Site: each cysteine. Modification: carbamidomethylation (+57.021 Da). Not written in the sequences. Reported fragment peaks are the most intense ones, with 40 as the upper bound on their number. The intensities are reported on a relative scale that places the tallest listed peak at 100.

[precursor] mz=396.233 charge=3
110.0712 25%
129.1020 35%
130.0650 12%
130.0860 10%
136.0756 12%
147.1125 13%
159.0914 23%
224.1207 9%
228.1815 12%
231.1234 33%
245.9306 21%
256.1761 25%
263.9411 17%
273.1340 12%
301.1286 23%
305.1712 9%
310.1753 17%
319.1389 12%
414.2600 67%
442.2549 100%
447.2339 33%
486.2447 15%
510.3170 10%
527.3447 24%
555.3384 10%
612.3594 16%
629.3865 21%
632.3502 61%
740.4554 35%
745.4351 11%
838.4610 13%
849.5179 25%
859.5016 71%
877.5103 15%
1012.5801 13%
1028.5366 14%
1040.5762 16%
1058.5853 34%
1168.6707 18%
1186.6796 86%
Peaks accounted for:
110.07  Imm-H
129.10  y1-H2O
130.09  y1-NH3
136.08  Imm-Y
147.11  y1
159.09  Imm-W
224.12  y3²⁺
228.18  a2
256.18  b2
273.13  int. HY-CO
301.13  int. HY
310.18  y2
414.26  a3
442.25  b3
447.23  y3
486.24  int. GKHY
527.34  a4
555.34  b4
612.36  b5
632.35  y5
740.46  b6
745.44  y6
849.52  a7
859.50  b7-H2O
877.51  b7
1012.58  a8
1040.58  b8
1186.68  precursor
Top candidate: RVWLGKHYK (0.99)
Chemical formula: C57H87N17O11 | Intensity explained: 79% | Cleavages seen: 7 of 8 | Observed mass: 1185.677 Da

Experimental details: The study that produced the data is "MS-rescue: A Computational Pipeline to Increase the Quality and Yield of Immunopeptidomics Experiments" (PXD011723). Organism(s): Homo sapiens. Undigested sample; no protease applied. Acquisition instrument: Orbitrap Fusion Lumos.